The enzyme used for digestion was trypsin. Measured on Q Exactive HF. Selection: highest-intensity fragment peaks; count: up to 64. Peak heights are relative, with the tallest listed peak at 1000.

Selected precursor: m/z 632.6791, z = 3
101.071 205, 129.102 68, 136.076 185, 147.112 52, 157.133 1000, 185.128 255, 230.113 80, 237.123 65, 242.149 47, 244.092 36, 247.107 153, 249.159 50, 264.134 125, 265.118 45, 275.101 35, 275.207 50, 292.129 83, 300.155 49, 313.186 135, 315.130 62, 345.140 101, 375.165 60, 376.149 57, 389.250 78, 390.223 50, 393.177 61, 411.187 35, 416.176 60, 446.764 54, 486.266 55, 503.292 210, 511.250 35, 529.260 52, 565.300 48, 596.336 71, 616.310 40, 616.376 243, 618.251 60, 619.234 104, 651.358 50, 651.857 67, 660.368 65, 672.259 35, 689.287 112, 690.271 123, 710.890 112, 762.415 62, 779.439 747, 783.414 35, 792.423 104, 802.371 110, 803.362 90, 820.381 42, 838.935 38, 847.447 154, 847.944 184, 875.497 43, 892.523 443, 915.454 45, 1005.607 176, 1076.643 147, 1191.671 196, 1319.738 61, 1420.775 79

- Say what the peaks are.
  101.07 (imm(Q)) | 129.10 (y1-18) | 136.08 (imm(Y)) | 147.11 (y1) | 157.13 (a2) | 185.13 (b2) | 230.11 (internal TQ) | 237.12 (internal YT-28) | 242.15 (internal IQ) | 244.09 (internal QD) | 247.11 (internal YT-18) | 264.13 (internal QY-28) | 265.12 (internal YT) | 275.21 (y2) | 292.13 (internal QY) | 300.16 (internal DAL) | 313.19 (b3) | 315.13 (internal QDA) | 345.14 (internal TQD) | 375.17 (internal QYT-18) | 389.25 (y3) | 390.22 (y6^2) | 393.18 (internal QYT) | 416.18 (internal TQDA) | 446.76 (y7^2) | 486.27 (y4-17) | 503.29 (y4) | 596.34 (y10^2) | 616.38 (y5) | 651.36 (y11-18^2) | 651.86 (y11-17^2) | 660.37 (y11^2) | 710.89 (y12^2) | 762.42 (y6-17) | 779.44 (y6) | 783.41 (y13-18^2) | 792.42 (y13^2) | 802.37 (b7-18) | 803.36 (b7-17) | 820.38 (b7) | 847.45 (y14-18^2) | 847.94 (y14-17^2) | 875.50 (y7-17) | 892.52 (y7) | 1005.61 (y8) | 1076.64 (y9) | 1191.67 (y10) | 1319.74 (y11) | 1420.78 (y12)

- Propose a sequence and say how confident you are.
  AIQYTQDALIYLNNKK [high, 99%]

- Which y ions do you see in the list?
  y1, y2, y3, y4, y5, y6, y7, y8, y9, y10, y11, y12 and y13.